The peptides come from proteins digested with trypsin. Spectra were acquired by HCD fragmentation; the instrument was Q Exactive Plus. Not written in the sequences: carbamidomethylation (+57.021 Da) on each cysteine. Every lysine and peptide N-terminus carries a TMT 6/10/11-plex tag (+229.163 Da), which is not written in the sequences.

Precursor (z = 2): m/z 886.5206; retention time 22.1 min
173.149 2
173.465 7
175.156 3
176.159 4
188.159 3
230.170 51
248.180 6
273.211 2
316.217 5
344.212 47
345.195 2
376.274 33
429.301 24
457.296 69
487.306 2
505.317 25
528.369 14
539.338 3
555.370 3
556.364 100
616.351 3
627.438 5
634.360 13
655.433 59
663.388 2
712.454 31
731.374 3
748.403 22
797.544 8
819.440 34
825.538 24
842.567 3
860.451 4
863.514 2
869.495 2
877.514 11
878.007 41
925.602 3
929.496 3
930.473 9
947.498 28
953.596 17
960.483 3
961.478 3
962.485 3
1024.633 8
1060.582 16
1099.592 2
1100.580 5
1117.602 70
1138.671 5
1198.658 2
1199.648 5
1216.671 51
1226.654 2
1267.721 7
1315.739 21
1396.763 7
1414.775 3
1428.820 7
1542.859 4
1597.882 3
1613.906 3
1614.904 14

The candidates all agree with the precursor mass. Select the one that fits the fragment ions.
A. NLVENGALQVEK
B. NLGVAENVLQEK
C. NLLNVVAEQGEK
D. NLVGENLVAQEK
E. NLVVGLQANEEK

Answer: E

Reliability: secure
Interpreted peaks: cleaved tag at 230.170, a1 at 316.217, b1 at 344.212, y1 at 376.274, a2 at 429.301, b2 at 457.296, y2-H2O at 487.306, y2 at 505.317, a3 at 528.369, b3-NH3 at 539.338, b3 at 556.364, y3-H2O at 616.351, a4 at 627.438, y3 at 634.360, b4 at 655.433, b5 at 712.454, y4-NH3 at 731.374, y4 at 748.403, a6 at 797.544, y5 at 819.440, b6 at 825.538, precursor-H2O++ at 877.514, precursor-NH3++ at 878.007, a7 at 925.602, y6-H2O at 929.496, y6-NH3 at 930.473, y6 at 947.498, b7 at 953.596, b8 at 1024.633, y7 at 1060.582, y8-H2O at 1099.592, y8-NH3 at 1100.580, y8 at 1117.602, b9 at 1138.671, y9-H2O at 1198.658, y9-NH3 at 1199.648, y9 at 1216.671, b10 at 1267.721, y10 at 1315.739, b11 at 1396.763, y11 at 1428.820